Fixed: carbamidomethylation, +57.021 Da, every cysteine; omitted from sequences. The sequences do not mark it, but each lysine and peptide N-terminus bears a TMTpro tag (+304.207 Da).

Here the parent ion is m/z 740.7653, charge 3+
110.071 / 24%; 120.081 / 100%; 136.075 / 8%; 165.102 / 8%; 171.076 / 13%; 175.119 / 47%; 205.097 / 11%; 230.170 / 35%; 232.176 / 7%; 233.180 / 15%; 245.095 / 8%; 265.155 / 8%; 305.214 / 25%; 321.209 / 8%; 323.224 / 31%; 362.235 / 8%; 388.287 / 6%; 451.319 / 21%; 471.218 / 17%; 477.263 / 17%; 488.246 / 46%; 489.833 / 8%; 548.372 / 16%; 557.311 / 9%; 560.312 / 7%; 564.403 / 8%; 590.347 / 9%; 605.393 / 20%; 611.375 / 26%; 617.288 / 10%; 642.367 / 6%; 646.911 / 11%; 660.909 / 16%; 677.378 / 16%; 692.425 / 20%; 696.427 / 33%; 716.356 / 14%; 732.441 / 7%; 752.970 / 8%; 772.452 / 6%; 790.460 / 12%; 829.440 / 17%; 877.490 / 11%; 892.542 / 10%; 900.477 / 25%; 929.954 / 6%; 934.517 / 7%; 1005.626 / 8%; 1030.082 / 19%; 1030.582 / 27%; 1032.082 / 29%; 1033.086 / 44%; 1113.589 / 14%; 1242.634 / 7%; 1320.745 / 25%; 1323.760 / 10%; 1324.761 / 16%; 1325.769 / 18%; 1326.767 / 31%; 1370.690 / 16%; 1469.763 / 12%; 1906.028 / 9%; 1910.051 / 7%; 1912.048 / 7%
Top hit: unidentified

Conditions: Sample organism: Homo sapiens. The peptides result from digestion with trypsin. Precursors were fragmented using HCD; instrument: Orbitrap Exploris 480.